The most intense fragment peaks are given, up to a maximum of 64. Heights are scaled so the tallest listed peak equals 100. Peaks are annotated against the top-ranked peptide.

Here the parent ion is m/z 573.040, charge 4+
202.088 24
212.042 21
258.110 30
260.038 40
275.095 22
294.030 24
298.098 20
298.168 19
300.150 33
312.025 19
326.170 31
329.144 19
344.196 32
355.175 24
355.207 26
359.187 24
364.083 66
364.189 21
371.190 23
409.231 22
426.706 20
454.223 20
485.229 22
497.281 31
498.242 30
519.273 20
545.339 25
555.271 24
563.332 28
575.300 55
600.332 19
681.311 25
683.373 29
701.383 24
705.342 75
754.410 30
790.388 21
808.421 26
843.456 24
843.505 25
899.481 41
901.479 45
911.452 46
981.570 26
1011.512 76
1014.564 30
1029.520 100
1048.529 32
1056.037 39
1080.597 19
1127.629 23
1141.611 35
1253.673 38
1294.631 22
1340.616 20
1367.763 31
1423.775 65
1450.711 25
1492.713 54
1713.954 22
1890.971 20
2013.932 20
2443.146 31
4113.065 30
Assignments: {"519.273": "y5", "563.332": "b5", "790.388": "y14^2", "911.452": "y16-H2O^2", "1029.520": "y18-H2O^2", "1048.529": "y10", "1450.711": "y13"}
Sequence: VNHVIFEIC(+57.02)EC(+57.02)AGIKDLSGK
Est. probability: 90%
Explained intensity: 14%; Backbone bonds with an ion: 5 of 19; Protein match: Small ribosomal subunit protein uS5m (MRPS5, P33759); Residues: 242-261; Observed mass: 2288.131 Da; Stretches of unproven order: V1-I5, I8-E10, C11-K15, D16-K20

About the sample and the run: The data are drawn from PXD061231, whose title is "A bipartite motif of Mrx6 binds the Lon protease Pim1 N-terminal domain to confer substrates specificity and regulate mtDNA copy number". Taxon: Saccharomyces cerevisiae. The study asks how the Pet20-domain protein Mrx6, with Pet20 and Mam33, regulates mitochondrial DNA copy number in budding yeast through the Lon protease Pim1. Mitochondrial proteomes and immunoprecipitates from wild-type and mutant strains were analysed by LC-MS/MS to find proteins stabilised when the Mrx6-Pim1 interaction is lost. Experimental condition: material: mitochondria. Proteolysis: trypsin. Instrument | impact II. Fragment peaks have been charge-reduced to 1+ wherever their charge could be determined.